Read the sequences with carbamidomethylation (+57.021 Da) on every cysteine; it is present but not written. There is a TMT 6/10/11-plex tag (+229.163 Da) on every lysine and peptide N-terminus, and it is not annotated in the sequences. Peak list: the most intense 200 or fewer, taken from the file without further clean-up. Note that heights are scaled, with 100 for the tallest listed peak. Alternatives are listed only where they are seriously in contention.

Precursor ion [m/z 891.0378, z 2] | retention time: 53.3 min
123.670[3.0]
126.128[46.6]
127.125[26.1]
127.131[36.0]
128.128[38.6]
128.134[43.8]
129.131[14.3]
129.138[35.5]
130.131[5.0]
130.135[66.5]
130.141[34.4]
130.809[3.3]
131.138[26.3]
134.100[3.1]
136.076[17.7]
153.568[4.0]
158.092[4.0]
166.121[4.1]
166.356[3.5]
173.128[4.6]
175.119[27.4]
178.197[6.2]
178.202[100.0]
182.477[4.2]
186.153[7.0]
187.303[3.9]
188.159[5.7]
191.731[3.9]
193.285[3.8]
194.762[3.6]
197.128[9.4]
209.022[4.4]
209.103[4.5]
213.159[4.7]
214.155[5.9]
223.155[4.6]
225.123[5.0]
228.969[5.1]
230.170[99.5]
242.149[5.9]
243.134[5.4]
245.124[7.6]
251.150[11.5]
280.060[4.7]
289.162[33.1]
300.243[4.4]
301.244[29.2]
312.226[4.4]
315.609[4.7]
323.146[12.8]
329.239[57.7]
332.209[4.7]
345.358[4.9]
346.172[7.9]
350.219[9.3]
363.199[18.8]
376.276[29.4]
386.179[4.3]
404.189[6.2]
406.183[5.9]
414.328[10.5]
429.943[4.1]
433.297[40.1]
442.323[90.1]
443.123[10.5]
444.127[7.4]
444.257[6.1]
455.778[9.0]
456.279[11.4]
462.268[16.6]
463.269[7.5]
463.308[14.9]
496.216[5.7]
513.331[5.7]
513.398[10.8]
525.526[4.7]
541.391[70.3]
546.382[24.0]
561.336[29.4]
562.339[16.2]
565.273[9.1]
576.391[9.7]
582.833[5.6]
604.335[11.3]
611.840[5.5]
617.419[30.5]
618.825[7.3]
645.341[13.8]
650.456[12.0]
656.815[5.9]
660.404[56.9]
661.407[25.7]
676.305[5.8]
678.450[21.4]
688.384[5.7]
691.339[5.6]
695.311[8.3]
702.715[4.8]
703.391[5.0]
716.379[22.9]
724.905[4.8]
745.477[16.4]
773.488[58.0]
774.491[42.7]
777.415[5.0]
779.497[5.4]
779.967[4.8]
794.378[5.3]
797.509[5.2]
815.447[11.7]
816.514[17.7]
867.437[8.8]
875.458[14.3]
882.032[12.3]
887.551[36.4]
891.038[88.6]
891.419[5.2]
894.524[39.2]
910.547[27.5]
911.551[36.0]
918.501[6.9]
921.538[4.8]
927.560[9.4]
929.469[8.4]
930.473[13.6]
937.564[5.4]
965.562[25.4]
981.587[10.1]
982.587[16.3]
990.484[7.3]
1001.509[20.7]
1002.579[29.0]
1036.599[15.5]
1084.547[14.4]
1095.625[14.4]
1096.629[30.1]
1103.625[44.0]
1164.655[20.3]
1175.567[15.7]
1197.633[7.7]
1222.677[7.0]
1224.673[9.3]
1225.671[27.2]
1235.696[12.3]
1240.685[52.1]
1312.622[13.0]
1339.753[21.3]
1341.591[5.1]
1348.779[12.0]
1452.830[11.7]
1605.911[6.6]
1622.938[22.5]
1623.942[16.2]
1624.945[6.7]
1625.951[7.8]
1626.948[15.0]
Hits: {"VLVHTDAAQALGK": "99%"}
Modifications: only the fixed ones
Monoisotopic mass: 1780.0613 Da
Mass error: -0.1 ppm
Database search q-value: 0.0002
Measured neutral mass: 1780.061 Da
Interpreted peaks: 230.170: cleaved tag; 442.323: b2; 891.038: p^2+; 541.391: b3; 130.135: tag reporter; 329.239: b1; 1240.685: y10; 126.128: tag reporter; 1103.625: y9; 128.134: tag reporter; 433.297: y2; 894.524: b6; 128.128: tag reporter; 887.551: y7; 127.131: tag reporter; 129.138: tag reporter; 130.141: tag reporter; 617.419: y4; 376.276: y1; 301.244: a1; 1002.579: y8; 131.138: tag reporter; 127.125: tag reporter; 965.562: b7; 546.382: y3; 678.450: b4; 1339.753: y11; 1164.655: b9; 816.514: y6; 745.477: y5; 1036.599: b8; 129.131: tag reporter; 1235.696: b10; 882.032: p-H2O^2+; 650.456: a4; 1348.779: b11; 1452.830: y12; 513.398: a3; 414.328: a2; 350.219: internal LVH; 1222.677: y10-H2O; 242.149: internal ALG; 582.833: b9^2+; 611.840: y10-H2O^2+; 779.497: b5; 937.564: a7; 130.131: tag reporter; 213.159: internal LV

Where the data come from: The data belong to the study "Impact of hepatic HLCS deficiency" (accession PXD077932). The sample was obtained from Mus musculus. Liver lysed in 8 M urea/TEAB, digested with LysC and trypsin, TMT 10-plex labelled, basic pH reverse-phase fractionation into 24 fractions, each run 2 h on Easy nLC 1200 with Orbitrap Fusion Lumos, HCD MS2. Recorded for this sample: run type: fraction series; material: liver; genotype: Hlcs floxed; time: 24 h fasted; tmt mix: eGFP-injected control and iCre-injected Hlcs liver knockout; fraction: 11. The digest was prepared with trypsin. The fragmentation method was HCD, and the measurements were made on Orbitrap Fusion Lumos.